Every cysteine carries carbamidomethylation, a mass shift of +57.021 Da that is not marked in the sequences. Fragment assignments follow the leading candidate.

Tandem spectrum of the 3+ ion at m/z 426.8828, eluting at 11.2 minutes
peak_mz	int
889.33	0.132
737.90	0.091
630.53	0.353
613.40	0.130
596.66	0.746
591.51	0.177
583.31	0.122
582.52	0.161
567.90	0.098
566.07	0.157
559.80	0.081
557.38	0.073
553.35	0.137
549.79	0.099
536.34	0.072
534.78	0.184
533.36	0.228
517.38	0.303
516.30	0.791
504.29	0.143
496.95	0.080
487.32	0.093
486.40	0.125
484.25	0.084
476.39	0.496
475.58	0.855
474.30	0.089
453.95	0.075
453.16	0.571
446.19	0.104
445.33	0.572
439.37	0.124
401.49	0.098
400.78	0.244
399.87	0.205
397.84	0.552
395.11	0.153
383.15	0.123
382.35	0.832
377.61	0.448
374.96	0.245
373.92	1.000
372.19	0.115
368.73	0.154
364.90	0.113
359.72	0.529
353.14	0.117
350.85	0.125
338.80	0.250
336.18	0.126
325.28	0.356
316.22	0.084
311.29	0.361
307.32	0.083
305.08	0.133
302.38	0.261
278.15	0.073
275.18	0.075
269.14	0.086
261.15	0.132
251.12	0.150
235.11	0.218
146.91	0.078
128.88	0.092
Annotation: y1 146.91, y2 261.15, y4 445.33, y5 516.30, y6 630.53, y10++ 591.51, b2 235.11, b3 372.19, b4 486.40, b5++ 325.28, b6++ 382.35, b8++ 453.16, y4 iso1 446.19, y5 iso1 517.38
Peptide matches: {"PHHNYNAAINK": "confident, 99%"}
Modifications: none
Calculated mass: 1277.6265 Da
Precursor mass error: +0.0 ppm
Species: Homo sapiens
Observed mass: 1277.627 Da
Residues the ladder does not order: none

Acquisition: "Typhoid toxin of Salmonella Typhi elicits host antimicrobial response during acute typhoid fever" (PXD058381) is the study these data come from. Material from Homo sapiens was analysed. Recorded for this sample: material: blood plasma, immunodepleted of 14 abundant proteins. Proteolysis was carried out with trypsin. The measurements used LTQ Orbitrap Elite as the mass spectrometer and CID for fragmentation. Low-resolution MS/MS; allow 0.5 m/z on fragment masses.